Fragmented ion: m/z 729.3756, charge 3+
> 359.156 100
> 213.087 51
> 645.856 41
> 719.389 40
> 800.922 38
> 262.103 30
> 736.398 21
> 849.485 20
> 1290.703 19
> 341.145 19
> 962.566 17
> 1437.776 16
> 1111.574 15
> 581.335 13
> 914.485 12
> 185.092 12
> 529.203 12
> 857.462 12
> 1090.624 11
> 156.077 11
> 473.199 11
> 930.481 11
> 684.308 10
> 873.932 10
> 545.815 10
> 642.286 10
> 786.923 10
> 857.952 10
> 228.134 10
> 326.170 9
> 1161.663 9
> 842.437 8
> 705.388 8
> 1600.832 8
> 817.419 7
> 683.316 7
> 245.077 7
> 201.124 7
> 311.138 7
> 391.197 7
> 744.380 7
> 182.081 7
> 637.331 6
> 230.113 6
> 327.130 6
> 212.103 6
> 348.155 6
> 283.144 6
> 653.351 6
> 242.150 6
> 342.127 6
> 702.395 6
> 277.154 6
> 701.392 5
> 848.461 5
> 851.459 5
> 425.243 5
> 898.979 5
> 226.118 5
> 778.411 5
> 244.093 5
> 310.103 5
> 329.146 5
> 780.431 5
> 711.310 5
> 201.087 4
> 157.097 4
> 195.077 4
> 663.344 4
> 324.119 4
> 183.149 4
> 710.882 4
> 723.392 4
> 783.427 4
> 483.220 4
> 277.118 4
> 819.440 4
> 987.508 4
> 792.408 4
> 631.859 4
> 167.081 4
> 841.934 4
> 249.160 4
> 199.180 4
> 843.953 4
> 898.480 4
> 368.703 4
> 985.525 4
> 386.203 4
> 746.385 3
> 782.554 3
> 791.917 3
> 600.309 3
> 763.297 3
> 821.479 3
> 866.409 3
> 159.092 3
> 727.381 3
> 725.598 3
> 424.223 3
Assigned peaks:
y2 +DQ	262.103
y3 +P	359.156
y4 +N	473.199
b5	637.331
b6 +V	736.398
b6++	368.703
b7 +I	849.485
b7++	425.243
b8 +I	962.566
b9 +Q	1090.624
b9++	545.815
b10 +A	1161.663
b10++	581.335
b11 +E	1290.703
b11++	645.856
b12 +F	1437.776
b12++	719.389
b13 +Y	1600.832
b13++	800.922
b14++ +L	857.462
b15++ +N	914.485
y2-H2O	244.093
y2-NH3	245.077
y3-H2O	341.145
y3-NH3	342.127
b12-NH3++	710.882
b13-H2O++	791.917
b13-NH3++	792.408
b14-H2O++	848.461
int. PD-CO	185.092
int. AE	201.087
int. NP	212.103
int. PD	213.087
int. LN	228.134
int. IQ	242.150
int. YL-CO	249.160
int. EF	277.118
int. YL	277.154
int. FY-CO	283.144
int. FY	311.138
int. NPD	327.130
int. QAE	329.146
int. AEF	348.155
int. YLN	391.197
int. FYL	424.223
Rank 1: IKEEHVIIQAEFYLNPDQ [99%]
Modifications: none
Monoisotopic mass: 2185.1055 Da
Mass error: -0.3 ppm
Species: Homo sapiens
Neutral mass: 2185.105 Da

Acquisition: Species of origin: Homo sapiens. Experimental condition: strain: LP-1; material: cell line MHC class I immunopeptides; extract: 50% acetonitrile C18 elution. Was there a digestion step? No, the peptides were measured without protease treatment. Instrument: Q Exactive; fragmentation: HCD.